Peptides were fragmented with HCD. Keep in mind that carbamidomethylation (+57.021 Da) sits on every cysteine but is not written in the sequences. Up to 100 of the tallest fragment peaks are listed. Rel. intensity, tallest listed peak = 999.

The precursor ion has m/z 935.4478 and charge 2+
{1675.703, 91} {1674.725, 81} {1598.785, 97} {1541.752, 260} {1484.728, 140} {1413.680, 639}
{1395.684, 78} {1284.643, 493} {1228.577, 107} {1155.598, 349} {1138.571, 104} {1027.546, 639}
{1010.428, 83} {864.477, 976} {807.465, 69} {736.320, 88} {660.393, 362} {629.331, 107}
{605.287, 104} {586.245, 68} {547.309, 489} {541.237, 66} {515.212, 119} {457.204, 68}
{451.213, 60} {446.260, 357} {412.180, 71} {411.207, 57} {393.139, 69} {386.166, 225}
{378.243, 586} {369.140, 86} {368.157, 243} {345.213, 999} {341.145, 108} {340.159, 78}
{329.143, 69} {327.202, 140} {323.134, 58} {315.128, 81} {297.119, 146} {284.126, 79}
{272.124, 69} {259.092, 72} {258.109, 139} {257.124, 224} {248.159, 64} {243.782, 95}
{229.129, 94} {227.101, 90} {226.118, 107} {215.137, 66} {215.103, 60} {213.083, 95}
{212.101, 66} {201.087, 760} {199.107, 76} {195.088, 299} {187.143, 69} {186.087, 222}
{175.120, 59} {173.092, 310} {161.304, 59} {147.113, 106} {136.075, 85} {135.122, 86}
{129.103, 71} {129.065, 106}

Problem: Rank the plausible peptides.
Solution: AEAGGAEEQYGFLTTPTK - 99%

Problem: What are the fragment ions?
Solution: 129.065 = internal-AG, 129.103 = y1-H2O, 136.075 = imm Y, 147.113 = y1, 173.092 = a2, 186.087 = internal-AGG, 187.143 = internal-LT-CO, 199.107 = internal-TP, 201.087 = b2, 215.137 = internal-LT, 248.159 = y2, 257.124 = internal-AGGA, 258.109 = internal-EQ, 259.092 = internal-EE, 272.124 = b3, 315.128 = internal-EAGG, 327.202 = y3-H2O, 329.143 = b4, 345.213 = y3, 368.157 = b5-H2O, 386.166 = b5, 446.260 = y4, 457.204 = b6, 547.309 = y5, 586.245 = b7, 660.393 = y6, 807.465 = y7, 864.477 = y8, 1027.546 = y9, 1138.571 = y10-NH3, 1155.598 = y10, 1284.643 = y11, 1395.684 = y12-H2O, 1413.680 = y12, 1484.728 = y13, 1541.752 = y14, 1598.785 = y15

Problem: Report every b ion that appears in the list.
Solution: b2, b3, b4, b5, b6 and b7.

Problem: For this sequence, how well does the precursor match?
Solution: The calculated m/z is 935.4469, so the error is +1.0 ppm.

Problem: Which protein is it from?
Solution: Microtubule-associated protein 1B (MAP1B, P46821), residues 1053 to 1070.